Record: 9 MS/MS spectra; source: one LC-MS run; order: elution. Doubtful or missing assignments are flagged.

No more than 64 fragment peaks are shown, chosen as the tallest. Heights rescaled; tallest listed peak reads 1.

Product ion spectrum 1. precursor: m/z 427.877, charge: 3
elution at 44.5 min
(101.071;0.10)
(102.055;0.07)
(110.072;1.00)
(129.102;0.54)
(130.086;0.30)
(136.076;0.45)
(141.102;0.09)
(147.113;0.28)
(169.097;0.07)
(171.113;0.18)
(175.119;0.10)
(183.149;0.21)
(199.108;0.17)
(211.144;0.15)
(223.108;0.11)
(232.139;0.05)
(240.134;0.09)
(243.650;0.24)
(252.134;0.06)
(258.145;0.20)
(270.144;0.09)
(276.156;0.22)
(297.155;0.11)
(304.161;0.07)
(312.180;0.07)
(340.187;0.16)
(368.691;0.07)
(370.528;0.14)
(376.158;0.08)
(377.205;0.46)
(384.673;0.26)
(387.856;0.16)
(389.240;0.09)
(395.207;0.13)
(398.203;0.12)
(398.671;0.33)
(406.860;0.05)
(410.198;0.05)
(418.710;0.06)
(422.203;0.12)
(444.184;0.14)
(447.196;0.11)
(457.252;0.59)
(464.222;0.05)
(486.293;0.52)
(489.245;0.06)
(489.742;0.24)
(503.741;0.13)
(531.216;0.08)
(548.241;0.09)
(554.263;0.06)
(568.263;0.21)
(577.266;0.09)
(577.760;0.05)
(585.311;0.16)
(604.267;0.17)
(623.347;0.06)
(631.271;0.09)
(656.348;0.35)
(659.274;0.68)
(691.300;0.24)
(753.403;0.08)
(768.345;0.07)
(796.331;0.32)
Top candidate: (+57.02)-DRDSQHPIEK
Match probability: 50%
Other possibilities: D(+57.02)RDSQHPIEK, probability 10%; DRD(+57.02)SQHPIEK, probability 10%; something else, probability 30%
Too few site-determining ions to place the modification firmly.
Fragment matches (top candidate): imm(Q) 101.071 | imm(E) 102.055 | imm(H) 110.072 | y1-H2O 129.102 | y1-NH3 130.086 | y1 147.113 | int PI-CO 183.149 | int PI 211.144 | y4^2+ 243.650 | y2-H2O 258.145 | y2 276.156 | y5^2+ 312.180 | int PIE 340.187 | y9^3+ 370.528 | y3 389.240 | b6^2+ 398.671 | precursor-NH3^3+ 422.203 | b3 444.184 | b7^2+ 447.196 | y4 486.293 | b8^2+ 503.741 | b4 531.216 | b9^2+ 568.263 | y5 623.347 | b5 659.274 | b6 796.331

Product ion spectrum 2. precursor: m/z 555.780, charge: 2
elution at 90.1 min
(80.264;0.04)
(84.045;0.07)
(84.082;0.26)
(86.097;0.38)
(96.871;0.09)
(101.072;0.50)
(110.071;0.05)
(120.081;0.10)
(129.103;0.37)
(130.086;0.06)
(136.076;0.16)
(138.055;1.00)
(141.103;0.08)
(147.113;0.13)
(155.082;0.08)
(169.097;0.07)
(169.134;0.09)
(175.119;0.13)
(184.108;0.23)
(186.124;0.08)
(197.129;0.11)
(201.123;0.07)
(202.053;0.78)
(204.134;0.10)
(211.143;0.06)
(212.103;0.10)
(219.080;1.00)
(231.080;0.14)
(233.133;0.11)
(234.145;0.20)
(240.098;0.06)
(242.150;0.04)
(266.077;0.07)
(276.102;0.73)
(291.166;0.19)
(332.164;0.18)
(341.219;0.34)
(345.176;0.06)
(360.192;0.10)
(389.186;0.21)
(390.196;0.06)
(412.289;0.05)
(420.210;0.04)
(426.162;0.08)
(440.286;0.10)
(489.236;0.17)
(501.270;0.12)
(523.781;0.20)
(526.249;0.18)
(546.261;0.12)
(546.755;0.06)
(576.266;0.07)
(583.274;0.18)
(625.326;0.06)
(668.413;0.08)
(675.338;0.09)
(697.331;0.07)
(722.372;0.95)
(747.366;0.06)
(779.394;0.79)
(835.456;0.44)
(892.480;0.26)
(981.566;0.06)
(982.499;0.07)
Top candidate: (+57.02)-AM(+15.99)LPVYESK
Match probability: 70%
Other possibilities: something else, probability 30%
Fragment matches: imm(E-H2O) 84.045 | imm(K-NH3) 84.082 | imm(L/I) 86.097 | a1 101.072 | y1-H2O 129.103 | y1-NH3 130.086 | imm(Y) 136.076 | y1 147.113 | b2-CH4SO 212.103 | y2 234.145 | b2 276.102 | y3-H2O 345.176 | int PVY 360.192 | b3 389.186 | int PVYE 489.236 | precursor-CH4SO^2+ 523.781 | y4 526.249 | int PVYES 576.266 | y5 625.326 | y6 722.372 | y7 835.456 | y8 982.499

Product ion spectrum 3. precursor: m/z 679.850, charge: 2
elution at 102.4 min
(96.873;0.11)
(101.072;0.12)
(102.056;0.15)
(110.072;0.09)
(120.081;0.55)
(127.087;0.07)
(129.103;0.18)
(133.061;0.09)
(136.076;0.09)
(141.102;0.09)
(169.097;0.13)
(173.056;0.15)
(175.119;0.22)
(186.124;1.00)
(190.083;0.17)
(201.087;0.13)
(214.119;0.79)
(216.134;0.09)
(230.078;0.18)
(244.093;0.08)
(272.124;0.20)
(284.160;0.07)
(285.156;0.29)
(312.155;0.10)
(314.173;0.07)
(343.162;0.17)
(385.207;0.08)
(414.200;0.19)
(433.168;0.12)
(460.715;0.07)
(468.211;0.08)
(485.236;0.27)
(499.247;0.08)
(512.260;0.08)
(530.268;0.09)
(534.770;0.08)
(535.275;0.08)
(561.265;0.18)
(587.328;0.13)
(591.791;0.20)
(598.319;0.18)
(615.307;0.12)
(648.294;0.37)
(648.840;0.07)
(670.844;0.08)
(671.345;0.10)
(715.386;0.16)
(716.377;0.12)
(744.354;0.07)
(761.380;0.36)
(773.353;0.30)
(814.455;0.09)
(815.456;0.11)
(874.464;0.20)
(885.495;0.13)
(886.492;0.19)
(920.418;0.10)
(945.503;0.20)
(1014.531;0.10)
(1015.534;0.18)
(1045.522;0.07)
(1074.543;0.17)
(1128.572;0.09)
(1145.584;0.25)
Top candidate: NVAEAIISKN(+0.98)QGN
Match probability: 85%
Other possibilities: NVAEAIISKNQ(+0.98)GN, probability 15%
Too few site-determining ions to place the modification firmly.
Fragment matches (top candidate): imm(Q) 101.072 | imm(E) 102.056 | y1 133.061 | y2-NH3 173.056 | a2 186.124 | y2 190.083 | int AE 201.087 | b2 214.119 | int SK 216.134 | int N(+0.98)Q 244.093 | int AEA 272.124 | b3 285.156 | int EAI 314.173 | int AEAI 385.207 | b4 414.200 | y4 433.168 | b5-NH3 468.211 | b5 485.236 | y5 561.265 | b6 598.319 | y6 648.294 | precursor-H2O^2+ 670.844 | precursor-H2O^2+ isotope 671.345 | y7-NH3 744.354 | y7 761.380 | y8 874.464 | y9 945.503 | y10 1074.543 | y11 1145.584

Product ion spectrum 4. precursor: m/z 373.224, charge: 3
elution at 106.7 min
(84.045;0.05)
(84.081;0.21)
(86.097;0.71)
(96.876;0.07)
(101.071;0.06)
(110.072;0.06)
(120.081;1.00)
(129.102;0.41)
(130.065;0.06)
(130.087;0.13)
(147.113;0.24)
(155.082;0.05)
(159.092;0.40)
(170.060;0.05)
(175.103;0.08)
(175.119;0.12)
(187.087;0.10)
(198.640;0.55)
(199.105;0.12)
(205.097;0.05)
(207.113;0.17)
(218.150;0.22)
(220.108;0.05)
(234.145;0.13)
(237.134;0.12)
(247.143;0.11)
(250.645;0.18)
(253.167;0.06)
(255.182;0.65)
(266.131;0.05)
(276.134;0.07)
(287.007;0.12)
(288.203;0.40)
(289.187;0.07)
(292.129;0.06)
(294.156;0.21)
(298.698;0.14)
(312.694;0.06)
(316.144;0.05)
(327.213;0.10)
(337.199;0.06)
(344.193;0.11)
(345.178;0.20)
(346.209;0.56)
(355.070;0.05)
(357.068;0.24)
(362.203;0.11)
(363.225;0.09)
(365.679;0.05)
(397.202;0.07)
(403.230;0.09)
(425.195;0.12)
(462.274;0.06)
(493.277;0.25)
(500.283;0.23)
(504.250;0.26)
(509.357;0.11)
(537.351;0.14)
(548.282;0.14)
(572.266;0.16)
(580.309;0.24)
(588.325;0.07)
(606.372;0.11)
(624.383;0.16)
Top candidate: LRGPLSFGAAK isolated at M+1
Match probability: 99%
Fragment matches: imm(K-NH3) 84.081 | imm(L/I) 86.097 | imm(F) 120.081 | y1-H2O 129.102 | y1-NH3 130.087 | y1 147.113 | y2 218.150 | y5^2+ 247.143 | b2-NH3 253.167 | int FGA 276.134 | y3 289.187 | int SFG 292.129 | b6^2+ 312.694 | b3 327.213 | y4 346.209 | y5 493.277 | a5 509.357 | b5 537.351 | y6 580.309 | b6-H2O 606.372 | b6 624.383

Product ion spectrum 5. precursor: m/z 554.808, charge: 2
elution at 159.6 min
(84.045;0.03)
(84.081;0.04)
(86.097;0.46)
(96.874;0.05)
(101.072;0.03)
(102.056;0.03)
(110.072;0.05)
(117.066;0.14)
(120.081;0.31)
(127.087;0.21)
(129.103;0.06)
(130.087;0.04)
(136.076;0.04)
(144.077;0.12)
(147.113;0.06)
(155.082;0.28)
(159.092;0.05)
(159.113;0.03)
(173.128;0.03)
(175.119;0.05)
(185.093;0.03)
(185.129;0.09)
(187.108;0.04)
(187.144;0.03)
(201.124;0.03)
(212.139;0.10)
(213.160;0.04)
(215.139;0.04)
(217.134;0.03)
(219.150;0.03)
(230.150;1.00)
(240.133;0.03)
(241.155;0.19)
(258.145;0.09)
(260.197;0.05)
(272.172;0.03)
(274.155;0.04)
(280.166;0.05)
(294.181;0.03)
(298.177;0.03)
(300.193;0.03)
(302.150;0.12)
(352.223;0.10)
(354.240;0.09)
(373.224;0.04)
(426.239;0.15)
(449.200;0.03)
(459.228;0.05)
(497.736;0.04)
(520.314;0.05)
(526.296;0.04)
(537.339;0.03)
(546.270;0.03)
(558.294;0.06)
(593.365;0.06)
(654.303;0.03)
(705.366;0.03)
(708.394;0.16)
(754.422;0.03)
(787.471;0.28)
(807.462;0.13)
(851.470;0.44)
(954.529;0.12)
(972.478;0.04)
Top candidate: (+57.02)-SIPTLM(+15.99)VFK
Match probability: 40%
Other possibilities: something else, probability 60%
Fragment matches: imm(K-NH3) 84.081 | imm(L/I) 86.097 | a1 117.066 | imm(F) 120.081 | y1-H2O 129.103 | y1-NH3 130.087 | y1 147.113 | int TL-CO 187.144 | int TL 215.139 | a2 230.150 | b2-H2O 240.133 | b2 258.145 | y2 294.181 | y7^2+ 426.239 | int PTLM(+15.99) 459.228 | int PTLM(+15.99)V 558.294 | int PTLM(+15.99)VF 705.366 | y6 754.422 | y7-CH4SO 787.471 | y7 851.470

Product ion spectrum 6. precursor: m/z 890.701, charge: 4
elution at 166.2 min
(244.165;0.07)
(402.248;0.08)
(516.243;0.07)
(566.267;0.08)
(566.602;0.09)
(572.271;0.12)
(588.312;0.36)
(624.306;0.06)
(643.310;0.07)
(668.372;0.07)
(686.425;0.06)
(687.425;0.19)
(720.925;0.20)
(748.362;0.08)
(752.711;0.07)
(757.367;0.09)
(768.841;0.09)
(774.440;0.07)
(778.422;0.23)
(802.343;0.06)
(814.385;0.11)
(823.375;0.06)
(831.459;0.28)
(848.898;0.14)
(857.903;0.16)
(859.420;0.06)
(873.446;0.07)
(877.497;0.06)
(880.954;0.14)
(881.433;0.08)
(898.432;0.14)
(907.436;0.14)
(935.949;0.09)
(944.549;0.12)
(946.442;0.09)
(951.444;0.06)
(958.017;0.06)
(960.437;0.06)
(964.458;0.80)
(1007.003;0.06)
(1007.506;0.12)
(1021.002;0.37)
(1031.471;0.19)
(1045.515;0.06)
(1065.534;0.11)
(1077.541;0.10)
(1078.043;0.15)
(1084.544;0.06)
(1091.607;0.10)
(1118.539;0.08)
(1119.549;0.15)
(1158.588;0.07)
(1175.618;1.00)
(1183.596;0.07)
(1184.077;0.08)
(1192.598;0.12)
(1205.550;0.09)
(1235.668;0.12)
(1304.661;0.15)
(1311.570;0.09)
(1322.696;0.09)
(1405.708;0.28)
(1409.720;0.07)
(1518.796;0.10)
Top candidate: RAAEYMTHAPNASINSVGGIITEPNSVNYVNLR isolated at M+1
Match probability: 99%
Fragment matches: y3 402.248 | b9^2+ 516.243 | b16^3+ 572.271 | y10^2+ 588.312 | b18^3+ 624.306 | b19^3+ 643.310 | b14-H2O^2+ 748.362 | b14^2+ 757.367 | y6 778.422 | b15^2+ 814.385 | b7 823.375 | b16-H2O^2+ 848.898 | b16^2+ 857.903 | y7 877.497 | b17-H2O^2+ 898.432 | b17^2+ 907.436 | b18^2+ 935.949 | b8 960.437 | b19^2+ 964.458 | b20^2+ 1021.002 | b9 1031.471 | b21^2+ 1077.541 | b21^2+ isotope 1078.043 | b22-NH3^2+ 1119.549 | y10-NH3 1158.588 | y10 1175.618 | b23-NH3^2+ 1184.077 | b23^2+ 1192.598 | y11 1304.661 | y12 1405.708 | y13 1518.796

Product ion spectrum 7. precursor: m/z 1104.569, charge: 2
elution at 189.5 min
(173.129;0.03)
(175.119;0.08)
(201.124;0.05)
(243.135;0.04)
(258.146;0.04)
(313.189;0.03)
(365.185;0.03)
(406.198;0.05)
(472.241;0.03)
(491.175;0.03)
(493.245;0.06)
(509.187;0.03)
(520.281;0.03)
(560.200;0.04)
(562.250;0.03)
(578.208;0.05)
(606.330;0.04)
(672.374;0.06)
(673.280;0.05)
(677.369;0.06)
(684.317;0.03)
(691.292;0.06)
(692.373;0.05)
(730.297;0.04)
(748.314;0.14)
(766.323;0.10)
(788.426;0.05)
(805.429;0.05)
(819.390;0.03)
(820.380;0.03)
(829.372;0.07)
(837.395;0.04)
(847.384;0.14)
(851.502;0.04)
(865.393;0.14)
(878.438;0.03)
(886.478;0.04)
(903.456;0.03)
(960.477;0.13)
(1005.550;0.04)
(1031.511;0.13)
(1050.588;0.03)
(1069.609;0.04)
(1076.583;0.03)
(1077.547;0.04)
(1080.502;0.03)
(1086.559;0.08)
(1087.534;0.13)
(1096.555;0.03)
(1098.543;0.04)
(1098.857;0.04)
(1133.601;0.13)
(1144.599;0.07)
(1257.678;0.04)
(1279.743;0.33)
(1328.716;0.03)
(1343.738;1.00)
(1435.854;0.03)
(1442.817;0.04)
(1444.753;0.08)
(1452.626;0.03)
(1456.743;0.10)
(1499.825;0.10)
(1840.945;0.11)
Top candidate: ETYN(+0.98)SLGVPIGATVQAIQAM(+15.99)K
Match probability: 95%
Fragment matches: int SL-CO 173.129 | int SL 201.124 | int SLG 258.146 | int QAI 313.189 | y3 365.185 | b4-H2O 491.175 | y4 493.245 | b4 509.187 | b5-H2O 578.208 | y5 606.330 | y13^2+ 672.374 | y6 677.369 | b6-H2O 691.292 | b7-H2O 748.314 | b7 766.323 | y7 805.429 | b8-H2O 847.384 | b8 865.393 | y9 1005.550 | y11-CH4SO 1069.609 | y10 1076.583 | y11 1133.601 | y13-CH4SO 1279.743 | y13 1343.738 | y14 1442.817 | y15 1499.825

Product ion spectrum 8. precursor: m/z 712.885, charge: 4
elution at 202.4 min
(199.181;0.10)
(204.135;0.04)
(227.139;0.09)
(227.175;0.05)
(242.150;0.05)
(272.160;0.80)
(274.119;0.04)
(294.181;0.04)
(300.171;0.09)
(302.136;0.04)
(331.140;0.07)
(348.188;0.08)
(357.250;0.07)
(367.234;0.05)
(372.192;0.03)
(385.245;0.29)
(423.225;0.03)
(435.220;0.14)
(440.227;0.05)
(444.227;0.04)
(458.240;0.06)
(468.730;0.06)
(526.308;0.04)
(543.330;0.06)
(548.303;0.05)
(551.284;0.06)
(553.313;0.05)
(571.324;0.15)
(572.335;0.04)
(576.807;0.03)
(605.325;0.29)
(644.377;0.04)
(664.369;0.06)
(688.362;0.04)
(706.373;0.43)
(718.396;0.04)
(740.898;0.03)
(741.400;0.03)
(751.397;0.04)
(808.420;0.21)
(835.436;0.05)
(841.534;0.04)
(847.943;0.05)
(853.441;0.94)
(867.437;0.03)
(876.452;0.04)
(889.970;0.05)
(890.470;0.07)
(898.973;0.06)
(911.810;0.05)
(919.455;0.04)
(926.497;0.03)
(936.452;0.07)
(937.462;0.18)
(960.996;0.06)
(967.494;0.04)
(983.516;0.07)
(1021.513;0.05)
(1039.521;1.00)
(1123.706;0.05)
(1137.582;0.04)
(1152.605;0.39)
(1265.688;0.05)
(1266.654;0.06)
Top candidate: IGALKEDQAGLEQKVESLEGSLQEFK isolated at M+2
Match probability: 90%
Fragment matches: b3 242.150 | y2 294.181 | y3 423.225 | y4 551.284 | y5 664.369 | b14^2+ 741.400 | y6 751.397 | y7 808.420 | y15-NH3^2+ 867.437 | b17-H2O^2+ 889.970 | b17-NH3^2+ 890.470 | b17^2+ 898.973 | y25^3+ 911.810 | y8-H2O 919.455 | b9 926.497 | y8 937.462 | y17^2+ 960.996 | b10 983.516 | y10 1137.582

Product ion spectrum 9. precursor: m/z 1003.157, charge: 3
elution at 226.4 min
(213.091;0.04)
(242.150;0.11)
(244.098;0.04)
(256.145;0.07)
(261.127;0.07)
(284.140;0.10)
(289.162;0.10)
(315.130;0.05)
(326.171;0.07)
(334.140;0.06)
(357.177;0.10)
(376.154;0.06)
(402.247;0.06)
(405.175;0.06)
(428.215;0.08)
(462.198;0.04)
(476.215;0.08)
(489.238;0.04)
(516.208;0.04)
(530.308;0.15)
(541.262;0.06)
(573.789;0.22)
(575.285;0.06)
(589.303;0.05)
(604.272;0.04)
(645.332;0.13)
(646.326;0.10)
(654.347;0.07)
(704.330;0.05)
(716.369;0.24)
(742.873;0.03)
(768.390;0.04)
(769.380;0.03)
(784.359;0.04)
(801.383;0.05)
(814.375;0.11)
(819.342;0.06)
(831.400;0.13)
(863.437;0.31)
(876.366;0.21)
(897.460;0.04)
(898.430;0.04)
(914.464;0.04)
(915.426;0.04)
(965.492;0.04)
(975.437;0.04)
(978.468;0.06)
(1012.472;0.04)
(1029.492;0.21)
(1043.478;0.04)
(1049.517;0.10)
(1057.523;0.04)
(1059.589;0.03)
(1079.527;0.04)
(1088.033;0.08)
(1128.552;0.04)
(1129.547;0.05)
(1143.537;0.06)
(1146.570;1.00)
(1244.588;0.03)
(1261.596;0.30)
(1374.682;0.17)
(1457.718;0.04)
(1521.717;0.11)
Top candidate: IQDAFAANPDLTNLM(+15.99)LDPWFADQINR isolated at M+2
Match probability: 99%
Fragment matches: b2 242.150 | int PW-CO 256.145 | int LM(+15.99) 261.127 | int PW 284.140 | y2 289.162 | int QDA 315.130 | int PDL 326.171 | int DAF 334.140 | b3 357.177 | int M(+15.99)LD 376.154 | y3 402.247 | int DAFA 405.175 | b4 428.215 | int QDAF 462.198 | int TNLM(+15.99) 476.215 | int LM(+15.99)LD 489.238 | y4 530.308 | int PDLTN 541.262 | y9^2+ 573.789 | b5 575.285 | y5 645.332 | b6 646.326 | int PDLTNL 654.347 | y6 716.369 | b8-NH3 814.375 | b8 831.400 | y7 863.437 | b10 1043.478 | y8 1049.517 | y18-NH3^2+ 1079.527 | y18^2+ 1088.033 | y9-H2O 1128.552 | y9-NH3 1129.547 | y9 1146.570 | y10 1261.596 | y11 1374.682 | y12-CH4SO 1457.718 | y12 1521.717

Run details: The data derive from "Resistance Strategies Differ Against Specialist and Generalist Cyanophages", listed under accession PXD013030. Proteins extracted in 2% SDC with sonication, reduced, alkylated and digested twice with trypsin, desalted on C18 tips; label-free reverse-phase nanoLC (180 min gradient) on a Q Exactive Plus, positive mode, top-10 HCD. The sample: organism: Synechococcus; treatment: cyanophage infection. Protease: trypsin. Method used for fragmentation: HCD.